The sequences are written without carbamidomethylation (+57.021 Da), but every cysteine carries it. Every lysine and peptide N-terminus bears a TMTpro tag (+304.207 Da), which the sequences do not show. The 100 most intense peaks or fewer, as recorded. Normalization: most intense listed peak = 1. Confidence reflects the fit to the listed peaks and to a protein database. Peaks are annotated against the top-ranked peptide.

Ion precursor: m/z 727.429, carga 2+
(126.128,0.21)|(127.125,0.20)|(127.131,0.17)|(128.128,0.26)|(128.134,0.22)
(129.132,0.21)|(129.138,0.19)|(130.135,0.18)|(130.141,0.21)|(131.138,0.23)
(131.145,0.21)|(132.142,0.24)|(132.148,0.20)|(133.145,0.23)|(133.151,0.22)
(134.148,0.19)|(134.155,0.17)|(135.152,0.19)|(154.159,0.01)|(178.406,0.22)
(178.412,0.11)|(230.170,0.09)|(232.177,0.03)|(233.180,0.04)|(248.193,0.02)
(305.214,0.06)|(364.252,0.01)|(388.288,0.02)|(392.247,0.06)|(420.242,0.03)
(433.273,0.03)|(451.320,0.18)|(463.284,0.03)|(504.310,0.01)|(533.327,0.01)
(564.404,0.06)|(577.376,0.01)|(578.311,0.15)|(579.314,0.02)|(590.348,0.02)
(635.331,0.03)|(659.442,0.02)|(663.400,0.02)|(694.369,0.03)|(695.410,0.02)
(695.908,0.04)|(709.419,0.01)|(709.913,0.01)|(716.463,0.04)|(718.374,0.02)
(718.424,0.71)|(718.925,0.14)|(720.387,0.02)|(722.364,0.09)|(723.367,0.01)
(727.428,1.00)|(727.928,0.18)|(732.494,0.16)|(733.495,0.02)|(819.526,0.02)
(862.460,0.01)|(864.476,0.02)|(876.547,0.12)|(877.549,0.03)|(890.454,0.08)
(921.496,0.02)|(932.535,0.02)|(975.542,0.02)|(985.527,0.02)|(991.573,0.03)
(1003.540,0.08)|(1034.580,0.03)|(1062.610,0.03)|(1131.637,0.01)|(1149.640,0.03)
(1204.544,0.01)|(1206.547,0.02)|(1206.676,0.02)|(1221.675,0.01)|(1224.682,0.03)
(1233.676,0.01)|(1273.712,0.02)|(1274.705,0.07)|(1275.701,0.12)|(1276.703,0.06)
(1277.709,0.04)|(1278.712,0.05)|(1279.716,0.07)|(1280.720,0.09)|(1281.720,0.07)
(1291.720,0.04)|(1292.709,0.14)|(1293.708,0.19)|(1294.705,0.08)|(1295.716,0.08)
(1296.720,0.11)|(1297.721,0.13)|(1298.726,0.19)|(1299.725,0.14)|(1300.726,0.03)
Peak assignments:
y1 +K 451.320
y2 +L 564.404
y4 +PA 732.494
y5 +S 819.526
y6 +G 876.547
y7 +D 991.573
y8 +A 1062.610
b1 +S 392.247
b2 +A 463.284
b3 +D 578.311
b4 +G 635.331
b5 +S 722.364
b7 +PA 890.454
b8 +L 1003.540
b8-18 985.527
a1 364.252
a5 694.369
a7 862.460
a8 975.542
precursor-18(2+) 718.424
precursor(2+) 727.428
intact tag 305.214
tag reporter 126.128
tag reporter 127.125
tag reporter 127.131
tag reporter 128.128
tag reporter 128.134
tag reporter 129.132
tag reporter 129.138
tag reporter 130.135
tag reporter 130.141
tag reporter 131.138
tag reporter 131.145
tag reporter 132.142
tag reporter 132.148
tag reporter 133.145
tag reporter 133.151
tag reporter 134.148
tag reporter 134.155
tag reporter 135.152
b3 isotope 579.314
precursor-18(2+) isotope 718.925
b5 isotope 723.367
precursor(2+) isotope 727.928
y4 isotope 733.495
y6 isotope 877.549
Assignment: SADGSPALK
How sure: 99%
Lower-ranked matches: none found
Modified residues: only the fixed ones; Intensity explained: 72%; Bond coverage: 7 of 8; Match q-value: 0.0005; Source protein: Glutathione synthetase (GSS, P48637); Observed mass: 1452.843 Da; Order taken from the database: P6-A7

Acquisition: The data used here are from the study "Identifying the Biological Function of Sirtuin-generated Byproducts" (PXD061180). Origin (species): Homo sapiens. The sample: strain: HCT116; material: cell lysate; extract: soluble fraction after 48-58 °C heat gradient; multiplexed treatments: water control, O-acetyl-ADP-ribose, ADP-ribose, nicotinamide, NAD, AMP (1 mM each). Digest: trypsin. Mass spectrometer: Orbitrap Fusion Lumos. Fragmentation method: HCD.